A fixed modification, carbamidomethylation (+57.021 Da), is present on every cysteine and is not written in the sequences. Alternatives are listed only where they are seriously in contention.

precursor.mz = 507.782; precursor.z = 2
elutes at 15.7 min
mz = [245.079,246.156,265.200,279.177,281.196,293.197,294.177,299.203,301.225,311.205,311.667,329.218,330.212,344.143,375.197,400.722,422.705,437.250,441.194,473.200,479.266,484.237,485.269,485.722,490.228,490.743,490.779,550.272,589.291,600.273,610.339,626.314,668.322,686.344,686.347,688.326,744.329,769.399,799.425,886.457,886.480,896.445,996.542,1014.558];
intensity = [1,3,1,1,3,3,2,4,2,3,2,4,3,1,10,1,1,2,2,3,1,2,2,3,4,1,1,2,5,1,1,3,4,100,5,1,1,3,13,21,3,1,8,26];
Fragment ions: 246.16: y2+ +AR; 375.20: y3+ +E; 490.23: y4+ +D; 589.29: y5+ +V; 686.35: y6+ +P; 799.43: y7+ +I; 886.46: y8+ +S; 329.22: b3+ +KSI; 769.40: b7+; 473.20: y4-NH3+; 311.21: b3-H2O+; 301.23: a3+; 1014.56: prec+; 344.14: VDE internal; 441.19: PVDE internal
Putative peptide: KSIPVDEAR
Reliability: 0.99
Mods: none
Cleavages seen: 7 of 8
Protein: DNA polymerase III, delta' subunit (CCNA_01899, A0A0H3C919)
Residues: 104-112
Protein's organism: Caulobacter vibrioides
Neutral mass: 1013.549 Da

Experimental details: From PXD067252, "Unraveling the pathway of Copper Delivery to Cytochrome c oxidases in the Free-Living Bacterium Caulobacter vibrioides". This one is from Caulobacter vibrioides NA1000. Sample details: strain: NA1000; material: whole cells. Proteins were proteolysed with trypsin. Data were collected on timsTOF Pro.